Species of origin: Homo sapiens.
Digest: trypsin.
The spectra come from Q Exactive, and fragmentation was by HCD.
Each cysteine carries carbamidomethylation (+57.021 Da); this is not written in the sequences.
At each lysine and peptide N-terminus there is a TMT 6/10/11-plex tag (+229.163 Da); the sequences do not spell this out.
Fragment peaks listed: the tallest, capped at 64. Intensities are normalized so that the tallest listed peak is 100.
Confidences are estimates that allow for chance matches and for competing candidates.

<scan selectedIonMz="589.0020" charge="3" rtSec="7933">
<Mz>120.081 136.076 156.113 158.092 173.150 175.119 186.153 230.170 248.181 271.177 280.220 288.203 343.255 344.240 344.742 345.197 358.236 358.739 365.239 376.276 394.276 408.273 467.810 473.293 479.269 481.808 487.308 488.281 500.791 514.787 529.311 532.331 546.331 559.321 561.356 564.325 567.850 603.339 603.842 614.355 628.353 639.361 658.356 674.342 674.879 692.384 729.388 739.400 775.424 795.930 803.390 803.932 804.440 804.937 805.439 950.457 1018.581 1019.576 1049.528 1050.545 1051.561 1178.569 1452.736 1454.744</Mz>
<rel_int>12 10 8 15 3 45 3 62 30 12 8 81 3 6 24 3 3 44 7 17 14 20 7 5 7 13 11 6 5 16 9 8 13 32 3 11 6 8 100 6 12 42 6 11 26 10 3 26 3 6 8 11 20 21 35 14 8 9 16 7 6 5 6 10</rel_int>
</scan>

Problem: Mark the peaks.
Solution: y1 175.119, y2 288.203, y4 488.281, y5 559.321, y6 674.342, y7 803.390, y8 950.457, y9 1049.528, y10 1178.569, b2++ 358.739, b3++ 408.273, b4++ 481.808, b5++ 546.331, b6++ 603.842, b7++ 639.361, b8++ 674.879, b9++ 739.400, y1-NH3 158.092, y2-NH3 271.177, b4-NH3++ 473.293, imm(F) 120.081, intact tag 230.170

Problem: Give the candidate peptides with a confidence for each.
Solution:
1. KEVFEDAAEIR (99%)

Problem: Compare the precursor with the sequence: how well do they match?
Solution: Error +1.0 ppm vs. calculated m/z 589.0014.

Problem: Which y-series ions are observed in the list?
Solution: y1, y2, y4, y5, y6, y7, y8, y9 and y10.

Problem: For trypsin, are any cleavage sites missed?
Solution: Yes; the enzyme missed 1, after K1.

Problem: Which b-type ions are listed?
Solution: b2, b3, b4, b5, b6, b7, b8 and b9.